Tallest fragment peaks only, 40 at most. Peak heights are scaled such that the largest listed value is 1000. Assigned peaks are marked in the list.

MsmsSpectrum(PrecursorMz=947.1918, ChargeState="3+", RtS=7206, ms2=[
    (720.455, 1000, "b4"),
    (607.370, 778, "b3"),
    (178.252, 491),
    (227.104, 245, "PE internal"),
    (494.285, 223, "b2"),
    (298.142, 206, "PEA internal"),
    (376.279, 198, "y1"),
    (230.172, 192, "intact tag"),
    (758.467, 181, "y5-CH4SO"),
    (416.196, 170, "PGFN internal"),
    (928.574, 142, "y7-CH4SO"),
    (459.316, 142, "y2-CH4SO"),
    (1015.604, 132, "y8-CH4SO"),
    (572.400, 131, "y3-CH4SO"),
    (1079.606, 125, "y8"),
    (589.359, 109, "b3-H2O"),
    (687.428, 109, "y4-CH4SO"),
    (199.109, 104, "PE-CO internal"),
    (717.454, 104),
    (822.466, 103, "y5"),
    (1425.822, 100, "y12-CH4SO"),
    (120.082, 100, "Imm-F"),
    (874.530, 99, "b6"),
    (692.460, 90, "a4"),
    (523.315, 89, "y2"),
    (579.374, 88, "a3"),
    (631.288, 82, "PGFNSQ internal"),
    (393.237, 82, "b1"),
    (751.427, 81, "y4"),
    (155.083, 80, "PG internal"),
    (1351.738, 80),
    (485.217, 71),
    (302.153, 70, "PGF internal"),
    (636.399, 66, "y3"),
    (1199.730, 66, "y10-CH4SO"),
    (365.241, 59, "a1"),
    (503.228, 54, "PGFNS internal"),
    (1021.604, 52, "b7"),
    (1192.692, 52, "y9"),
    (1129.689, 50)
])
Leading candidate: (+229.16)-YTLIPGFNSQPEALSGIADLM(+15.99)K(+229.16), 99%
Mods: a TMT 6/10/11-plex tag on the N-terminus, oxidation on M21 and a TMT 6/10/11-plex tag on K22 | Monoisotopic mass: 2838.5243 Da | Intensity explained: 88% | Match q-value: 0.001 | Species: Desulfitobacterium hafniense | Measured neutral mass: 2838.554 Da

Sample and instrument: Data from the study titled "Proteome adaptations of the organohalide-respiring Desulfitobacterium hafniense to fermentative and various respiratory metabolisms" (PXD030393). The biological material was derived from Desulfitobacterium hafniense DCB-2. The sample: strain: DCB-2; material: cells; extract: OFF-Gel peptide fraction; fraction: 02. Digestion: trypsin. Tandem mass spectra were obtained on Orbitrap Fusion Lumos by means of HCD fragmentation.